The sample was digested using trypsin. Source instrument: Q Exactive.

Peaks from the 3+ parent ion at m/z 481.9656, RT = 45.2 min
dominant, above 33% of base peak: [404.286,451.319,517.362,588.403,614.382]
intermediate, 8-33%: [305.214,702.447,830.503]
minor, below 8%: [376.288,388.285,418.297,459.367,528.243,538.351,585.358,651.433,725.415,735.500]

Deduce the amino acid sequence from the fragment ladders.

With a charge of 3+, the precursor at m/z 481.9656 amounts to 1442.875 Da as a neutral molecule.

Reading from the N-terminal end, the b series starts at a proton (1.007):
b1 404.286: +403.279 = V with the terminal +304.21
b2 517.362: +113.076 = L/I
b3 588.403: +71.041 = A
b4 702.447: +114.044 = N
b5 830.503: +128.056 = Q
Final b -> MH+ less water: 595.37 = a gap (could be K(+304.21) + Y, in either order)

Partial sequence: (+304.21)-VLANQ<gap 595.37>. Mass does not tell L from I, so L stands for either.

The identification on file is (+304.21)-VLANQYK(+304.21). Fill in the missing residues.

595.37 = YK(+304.21) (calculated 595.365)
Peptide mass: 1442.874 Da (calculated).

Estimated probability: 99%
Identified fragments:
y1: 451.319
b2: 517.362
b3: 588.403
b1: 404.286
y2: 614.382
b4: 702.447
b5: 830.503
tag ion: 305.214
a1: 376.288
y3-NH3: 725.415